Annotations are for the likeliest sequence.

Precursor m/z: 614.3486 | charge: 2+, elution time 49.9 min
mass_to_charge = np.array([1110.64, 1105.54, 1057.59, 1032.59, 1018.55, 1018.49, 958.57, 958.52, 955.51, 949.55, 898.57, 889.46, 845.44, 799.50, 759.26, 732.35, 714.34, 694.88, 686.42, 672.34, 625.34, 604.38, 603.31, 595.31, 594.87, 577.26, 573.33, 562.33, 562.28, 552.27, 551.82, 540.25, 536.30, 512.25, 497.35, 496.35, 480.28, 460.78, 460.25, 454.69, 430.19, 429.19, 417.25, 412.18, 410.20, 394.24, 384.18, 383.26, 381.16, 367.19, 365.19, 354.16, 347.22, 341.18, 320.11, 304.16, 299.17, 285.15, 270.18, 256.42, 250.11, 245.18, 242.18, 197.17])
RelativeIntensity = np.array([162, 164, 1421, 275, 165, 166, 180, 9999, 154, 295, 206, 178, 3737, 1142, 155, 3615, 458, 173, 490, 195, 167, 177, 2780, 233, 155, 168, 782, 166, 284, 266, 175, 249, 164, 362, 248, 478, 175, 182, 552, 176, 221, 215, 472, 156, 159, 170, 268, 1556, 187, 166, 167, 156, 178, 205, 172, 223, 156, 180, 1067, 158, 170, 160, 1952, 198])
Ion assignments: 304.16 is y2; 417.25 is y3; 603.31 is y5; 732.35 is y6; 845.44 is y7; 958.52 is y8; 1057.59 is y9; 270.18 is b2; 383.26 is b3; 496.35 is b4; 714.34 is y6-H2O; 242.18 is a2
Best match: (+57.02)-LVILEGELER 85%
Elemental formula: C54H94N14O18; Calculated monoisotopic mass: 1226.6871 Da; Intensity explained: 69%; Backbone bonds with an ion: 7 of 9; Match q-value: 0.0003; Observed mass: 1226.683 Da; Residues whose order the peaks leave open: G6-E7, E9-R10

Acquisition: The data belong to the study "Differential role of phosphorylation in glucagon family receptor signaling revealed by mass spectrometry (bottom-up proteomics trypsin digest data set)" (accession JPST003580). Species: Homo sapiens. Protease used: trypsin.